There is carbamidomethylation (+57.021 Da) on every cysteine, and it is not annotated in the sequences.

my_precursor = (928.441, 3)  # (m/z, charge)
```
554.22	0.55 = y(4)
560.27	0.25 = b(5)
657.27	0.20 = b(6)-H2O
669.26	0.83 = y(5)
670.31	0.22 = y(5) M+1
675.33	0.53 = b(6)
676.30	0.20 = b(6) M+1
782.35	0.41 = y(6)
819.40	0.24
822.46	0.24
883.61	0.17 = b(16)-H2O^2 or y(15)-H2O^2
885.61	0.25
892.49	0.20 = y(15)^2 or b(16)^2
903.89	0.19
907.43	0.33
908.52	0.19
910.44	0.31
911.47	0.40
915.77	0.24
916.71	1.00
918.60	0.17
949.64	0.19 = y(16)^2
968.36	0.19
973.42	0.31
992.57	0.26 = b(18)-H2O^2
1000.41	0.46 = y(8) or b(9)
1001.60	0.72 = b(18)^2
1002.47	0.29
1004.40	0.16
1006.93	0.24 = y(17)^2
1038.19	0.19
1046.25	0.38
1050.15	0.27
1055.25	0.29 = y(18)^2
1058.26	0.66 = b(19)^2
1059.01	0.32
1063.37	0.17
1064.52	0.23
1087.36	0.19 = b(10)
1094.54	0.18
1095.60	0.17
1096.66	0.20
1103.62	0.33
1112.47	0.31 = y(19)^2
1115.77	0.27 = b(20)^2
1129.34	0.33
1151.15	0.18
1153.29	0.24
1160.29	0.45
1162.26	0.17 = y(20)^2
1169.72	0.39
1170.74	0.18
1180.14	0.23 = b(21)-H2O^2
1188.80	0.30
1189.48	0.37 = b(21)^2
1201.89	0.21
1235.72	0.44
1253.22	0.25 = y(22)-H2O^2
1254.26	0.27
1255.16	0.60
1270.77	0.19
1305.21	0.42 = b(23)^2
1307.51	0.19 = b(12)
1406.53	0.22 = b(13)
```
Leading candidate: IM(ox)SIVDPNNSGYVTFEAFLDFMTR 99%
Elemental formula: C125H187N29O39S2; Theoretical neutral mass: 2782.2982 Da; Share of listed intensity explained: 46%; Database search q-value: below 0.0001; Protein: Alpha-actinin, sarcomeric (CGI_10003110, K1RH58); Location: 783-806; Organism: Magallana gigas; Measured neutral mass: 2782.301 Da

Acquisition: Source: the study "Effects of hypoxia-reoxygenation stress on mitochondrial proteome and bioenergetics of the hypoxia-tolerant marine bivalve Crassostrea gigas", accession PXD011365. The sample derives from Magallana gigas. Recorded for this sample: material: gill mitochondria; extract: phosphoprotein-enriched mitochondrial proteins. Enzyme used for proteolysis: trypsin. Low-resolution MS/MS; allow 0.5 m/z on fragment masses.